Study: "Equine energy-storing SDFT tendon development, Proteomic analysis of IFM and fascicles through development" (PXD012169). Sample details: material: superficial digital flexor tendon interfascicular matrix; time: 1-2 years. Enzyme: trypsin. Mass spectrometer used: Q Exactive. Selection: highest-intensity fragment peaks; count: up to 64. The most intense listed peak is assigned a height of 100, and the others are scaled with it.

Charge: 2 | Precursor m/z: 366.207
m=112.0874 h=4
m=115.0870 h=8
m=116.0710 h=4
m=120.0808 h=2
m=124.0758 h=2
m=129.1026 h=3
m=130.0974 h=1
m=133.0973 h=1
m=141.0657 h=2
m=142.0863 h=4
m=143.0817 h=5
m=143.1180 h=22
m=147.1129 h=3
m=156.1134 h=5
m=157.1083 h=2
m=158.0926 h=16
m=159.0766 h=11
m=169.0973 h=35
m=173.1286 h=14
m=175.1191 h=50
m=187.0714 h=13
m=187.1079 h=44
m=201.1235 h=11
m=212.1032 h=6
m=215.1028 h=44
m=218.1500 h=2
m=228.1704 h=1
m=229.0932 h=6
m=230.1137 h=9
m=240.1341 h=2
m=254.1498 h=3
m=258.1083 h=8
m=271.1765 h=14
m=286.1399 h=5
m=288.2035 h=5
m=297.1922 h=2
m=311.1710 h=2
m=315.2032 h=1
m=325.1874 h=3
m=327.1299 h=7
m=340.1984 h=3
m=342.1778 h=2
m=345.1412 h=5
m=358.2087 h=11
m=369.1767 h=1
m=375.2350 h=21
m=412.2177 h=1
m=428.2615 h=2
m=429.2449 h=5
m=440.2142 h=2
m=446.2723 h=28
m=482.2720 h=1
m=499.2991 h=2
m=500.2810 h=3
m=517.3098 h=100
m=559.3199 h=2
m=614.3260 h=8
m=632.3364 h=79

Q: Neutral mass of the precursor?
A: The value is 730.399 Da, the product of (m/z − 1.00728) and 2.

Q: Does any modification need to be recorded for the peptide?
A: Nope.

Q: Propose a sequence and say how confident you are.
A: VDAASLR [secure]

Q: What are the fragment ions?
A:
R-NH3 immonium: 112.0874
int. AA-CO: 115.0870
int. AS-H2O: 141.0657
int. AA: 143.0817
y1-H2O: 157.1083
y1-NH3: 158.0926
int. AS: 159.0766
int. SL-CO: 173.1286
y1: 175.1191
int. DA: 187.0714
a2: 187.1079
int. SL: 201.1235
int. AAS-H2O: 212.1032
b2: 215.1028
int. AAS: 230.1137
int. DAA: 258.1083
y2-NH3: 271.1765
b3: 286.1399
y2: 288.2035
int. DAAS: 345.1412
y3-NH3: 358.2087
y3: 375.2350
y4-H2O: 428.2615
y4-NH3: 429.2449
y4: 446.2723
y5-H2O: 499.2991
y5-NH3: 500.2810
y5: 517.3098
y6-H2O: 614.3260
y6: 632.3364

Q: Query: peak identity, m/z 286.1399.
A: m/z 286.1399 is identified as b3, representing the first 3 residues (VDA), charge 1+.